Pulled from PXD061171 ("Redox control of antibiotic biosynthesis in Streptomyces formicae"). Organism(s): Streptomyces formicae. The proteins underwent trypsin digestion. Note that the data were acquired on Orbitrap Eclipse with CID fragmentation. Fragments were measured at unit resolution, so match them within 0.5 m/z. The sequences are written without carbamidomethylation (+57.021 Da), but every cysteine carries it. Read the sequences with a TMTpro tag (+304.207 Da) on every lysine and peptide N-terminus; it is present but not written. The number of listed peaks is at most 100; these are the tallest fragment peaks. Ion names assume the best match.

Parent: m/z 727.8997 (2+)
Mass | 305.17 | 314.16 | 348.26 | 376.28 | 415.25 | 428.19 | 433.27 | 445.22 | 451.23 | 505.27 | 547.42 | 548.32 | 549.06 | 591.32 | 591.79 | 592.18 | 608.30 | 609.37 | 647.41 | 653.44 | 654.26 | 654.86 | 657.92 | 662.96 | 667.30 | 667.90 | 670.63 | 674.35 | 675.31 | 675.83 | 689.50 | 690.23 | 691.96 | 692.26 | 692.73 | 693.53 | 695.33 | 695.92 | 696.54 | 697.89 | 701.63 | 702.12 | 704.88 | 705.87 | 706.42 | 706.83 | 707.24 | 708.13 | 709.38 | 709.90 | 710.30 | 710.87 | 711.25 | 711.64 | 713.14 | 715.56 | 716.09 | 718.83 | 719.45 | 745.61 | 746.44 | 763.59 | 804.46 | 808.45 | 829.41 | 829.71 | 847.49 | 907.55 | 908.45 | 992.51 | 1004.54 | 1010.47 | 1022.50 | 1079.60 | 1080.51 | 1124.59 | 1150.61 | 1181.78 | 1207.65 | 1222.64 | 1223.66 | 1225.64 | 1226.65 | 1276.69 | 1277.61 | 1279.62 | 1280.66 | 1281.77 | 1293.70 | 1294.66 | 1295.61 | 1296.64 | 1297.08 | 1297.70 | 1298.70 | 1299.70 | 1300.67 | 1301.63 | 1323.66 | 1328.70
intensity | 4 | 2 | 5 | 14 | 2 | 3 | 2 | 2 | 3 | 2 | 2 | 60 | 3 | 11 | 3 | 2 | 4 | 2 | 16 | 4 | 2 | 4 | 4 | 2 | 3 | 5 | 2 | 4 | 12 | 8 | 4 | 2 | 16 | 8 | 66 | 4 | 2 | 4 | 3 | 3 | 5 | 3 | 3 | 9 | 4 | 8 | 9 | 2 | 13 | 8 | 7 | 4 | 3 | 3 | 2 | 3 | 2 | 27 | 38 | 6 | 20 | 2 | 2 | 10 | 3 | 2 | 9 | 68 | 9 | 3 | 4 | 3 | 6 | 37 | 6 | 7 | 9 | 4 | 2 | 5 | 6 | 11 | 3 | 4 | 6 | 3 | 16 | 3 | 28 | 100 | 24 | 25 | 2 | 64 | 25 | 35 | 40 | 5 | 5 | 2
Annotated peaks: 445.22 y4; 608.30 y5; 709.38 y6; 808.45 y7; 907.55 y8; 1022.50 y9; 1079.60 y10; 376.28 b1; 433.27 b2; 548.32 b3; 647.41 b4; 746.44 b5; 847.49 b6; 1010.47 b7; 1124.59 b8; 1280.66 b10; 314.16 y3-NH3; 591.32 y5-NH3; 692.26 y6-NH3; 1004.54 y9-H2O; 415.25 b2-H2O; 829.41 b6-H2O; 992.51 b7-H2O; 348.26 a1; 718.83 p-H2O++; 609.37 y5 isotope; 908.45 y8 isotope; 1080.51 y10 isotope; 1281.77 b10 isotope
Proposed sequence: AGDVVTYNGVR
Probability correct: 99%
Close rivals: none in contention
Modified residues: only the fixed ones
Elemental formula: C57[13C]7H104N16[15N]2O20
Calculated monoisotopic mass: 1453.7850 Da
Precursor error: -0.1 ppm
Backbone bonds with an ion: 9 of 10
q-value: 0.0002
Observed mass: 1453.785 Da